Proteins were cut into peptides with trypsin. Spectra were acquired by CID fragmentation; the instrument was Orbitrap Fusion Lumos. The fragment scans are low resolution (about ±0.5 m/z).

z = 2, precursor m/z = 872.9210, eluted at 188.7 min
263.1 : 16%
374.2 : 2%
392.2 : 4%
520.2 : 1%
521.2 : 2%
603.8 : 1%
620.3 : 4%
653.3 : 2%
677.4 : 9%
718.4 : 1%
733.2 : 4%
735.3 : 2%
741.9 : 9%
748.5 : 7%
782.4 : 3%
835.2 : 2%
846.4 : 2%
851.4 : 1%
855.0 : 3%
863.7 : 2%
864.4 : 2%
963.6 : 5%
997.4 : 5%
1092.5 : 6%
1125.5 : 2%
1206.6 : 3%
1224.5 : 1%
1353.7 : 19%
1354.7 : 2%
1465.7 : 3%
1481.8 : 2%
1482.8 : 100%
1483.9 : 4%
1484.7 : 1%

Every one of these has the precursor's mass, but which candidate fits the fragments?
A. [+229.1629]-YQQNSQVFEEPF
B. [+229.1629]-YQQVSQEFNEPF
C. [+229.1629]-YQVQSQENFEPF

Candidate C, [+229.1629]-YQVQSQENFEPF. Counting the matched b and y ions gives 6 for A, 13 for B and 16 for C.

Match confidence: almost certain, 99%
Matched peaks:
263.1: y2
392.2: y3
653.3: y5
782.4: y6
997.4: y8
1125.5: y9
620.3: b3
748.5: b4
963.6: b6
1092.5: b7
1206.6: b8
1353.7: b9
1482.8: b10
374.2: y3-H2O
1465.7: b10-NH3
1354.7: b9 isotope
1483.9: b10 isotope